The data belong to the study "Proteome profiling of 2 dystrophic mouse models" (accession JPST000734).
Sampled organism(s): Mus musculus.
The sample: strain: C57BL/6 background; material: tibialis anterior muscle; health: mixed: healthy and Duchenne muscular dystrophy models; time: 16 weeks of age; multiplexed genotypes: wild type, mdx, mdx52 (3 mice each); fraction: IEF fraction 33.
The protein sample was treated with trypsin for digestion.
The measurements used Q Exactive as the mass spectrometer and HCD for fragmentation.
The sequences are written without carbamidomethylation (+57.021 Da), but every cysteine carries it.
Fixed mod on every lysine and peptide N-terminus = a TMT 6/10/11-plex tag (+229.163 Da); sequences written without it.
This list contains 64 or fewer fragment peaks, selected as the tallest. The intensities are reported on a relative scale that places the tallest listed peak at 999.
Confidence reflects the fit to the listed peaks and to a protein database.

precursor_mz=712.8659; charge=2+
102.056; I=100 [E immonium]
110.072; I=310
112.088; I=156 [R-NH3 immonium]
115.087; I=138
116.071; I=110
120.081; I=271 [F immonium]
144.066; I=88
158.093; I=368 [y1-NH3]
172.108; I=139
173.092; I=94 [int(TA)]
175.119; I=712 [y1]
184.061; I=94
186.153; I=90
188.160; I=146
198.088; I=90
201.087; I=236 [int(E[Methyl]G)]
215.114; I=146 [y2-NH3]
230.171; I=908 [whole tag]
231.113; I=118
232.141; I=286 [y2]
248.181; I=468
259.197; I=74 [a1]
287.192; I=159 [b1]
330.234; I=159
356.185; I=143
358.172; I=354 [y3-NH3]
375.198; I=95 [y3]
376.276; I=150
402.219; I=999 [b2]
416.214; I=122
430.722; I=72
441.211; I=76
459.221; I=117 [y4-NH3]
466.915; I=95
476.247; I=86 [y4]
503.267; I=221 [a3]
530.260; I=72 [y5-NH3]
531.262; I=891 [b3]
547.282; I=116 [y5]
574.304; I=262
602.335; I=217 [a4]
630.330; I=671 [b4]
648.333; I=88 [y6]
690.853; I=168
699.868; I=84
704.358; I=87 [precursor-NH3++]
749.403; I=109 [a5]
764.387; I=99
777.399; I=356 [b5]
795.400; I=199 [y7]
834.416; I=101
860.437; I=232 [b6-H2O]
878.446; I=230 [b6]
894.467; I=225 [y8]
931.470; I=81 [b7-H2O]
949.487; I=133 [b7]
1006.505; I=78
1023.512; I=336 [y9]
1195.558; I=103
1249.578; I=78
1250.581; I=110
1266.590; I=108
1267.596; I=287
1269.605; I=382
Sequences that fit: {"GDEVFTATE[Methyl]GR": "good"}
Modified residues: methylation on E9; Elemental formula: C58[13C]4H98N15[15N]O22; Mass error: +1.8 ppm; Explained intensity: 68%; Cleavages seen: 10 of 10; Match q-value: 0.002; Precursor neutral mass: 1423.717 Da; Stretches of unproven order: none